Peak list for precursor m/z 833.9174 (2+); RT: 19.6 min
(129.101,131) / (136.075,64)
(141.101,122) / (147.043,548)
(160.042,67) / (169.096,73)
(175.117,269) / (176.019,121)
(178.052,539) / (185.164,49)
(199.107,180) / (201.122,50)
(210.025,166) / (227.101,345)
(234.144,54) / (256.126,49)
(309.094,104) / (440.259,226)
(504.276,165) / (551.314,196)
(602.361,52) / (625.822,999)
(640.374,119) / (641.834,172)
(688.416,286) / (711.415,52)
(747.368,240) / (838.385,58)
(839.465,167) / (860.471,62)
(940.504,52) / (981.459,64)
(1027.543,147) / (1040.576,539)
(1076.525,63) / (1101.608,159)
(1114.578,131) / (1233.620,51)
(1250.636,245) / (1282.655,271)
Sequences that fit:
#1 SAPEPASSTGAATVPAPR (confidence 99%)
Modified residues: none; Calculated monoisotopic mass: 1665.8322 Da; Mass error: -7.2 ppm; Cleavages seen: 10 of 17; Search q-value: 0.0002; Protein: Regulatory protein (SCO0608, Q9RJN6); Residues: 71-88; Observed mass: 1665.820 Da
Assignments:
175.117: y1 +R
440.259: y4 +PAP
640.374: y6 +TV
711.415: y7 +A
839.465: y9 +GA
940.504: y10 +T
1027.543: y11 +S
1114.578: y12 +S
1282.655: y14 +PA
641.834: y14^2
256.126: b3 +SAP

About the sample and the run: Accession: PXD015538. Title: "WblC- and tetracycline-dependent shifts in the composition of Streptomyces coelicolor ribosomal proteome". The biological source of the sample is Streptomyces coelicolor A3(2). Conditions of this sample: strain: A3(2); material: 70S ribosome fraction; genotype: wild type; treatment: untreated. The proteins underwent trypsin digestion. Which instrument and fragmentation? Q Exactive and HCD.